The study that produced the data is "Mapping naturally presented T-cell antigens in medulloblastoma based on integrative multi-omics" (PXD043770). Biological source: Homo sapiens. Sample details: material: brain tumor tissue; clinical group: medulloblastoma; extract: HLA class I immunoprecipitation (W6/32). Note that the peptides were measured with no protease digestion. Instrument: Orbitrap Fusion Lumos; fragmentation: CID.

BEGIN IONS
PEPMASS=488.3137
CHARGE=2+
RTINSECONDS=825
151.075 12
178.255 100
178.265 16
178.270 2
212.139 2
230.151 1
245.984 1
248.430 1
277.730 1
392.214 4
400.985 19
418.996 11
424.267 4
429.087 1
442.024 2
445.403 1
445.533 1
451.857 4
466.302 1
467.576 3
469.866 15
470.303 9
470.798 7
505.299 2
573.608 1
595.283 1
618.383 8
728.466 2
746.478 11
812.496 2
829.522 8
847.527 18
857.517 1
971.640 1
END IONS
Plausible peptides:
* KTKLLGSTK - almost certain, 99%
Modified residues: none | Monoisotopic mass: 974.6124 Da | Error: +0.4 ppm | Matched intensity: 22% | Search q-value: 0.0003 | Source protein: Caskin-2 (CASKIN2, Q8WXE0) | Precursor neutral mass: 974.613 Da
Fragment annotation: 847.527 is y8, 746.478 is y7, 829.522 is b8, 618.383 is y6, 392.214 is y4, 424.267 is y8^2+, 728.466 is b7, 505.299 is y5, 812.496 is b8-17, 212.139 is b2-18, 230.151 is b2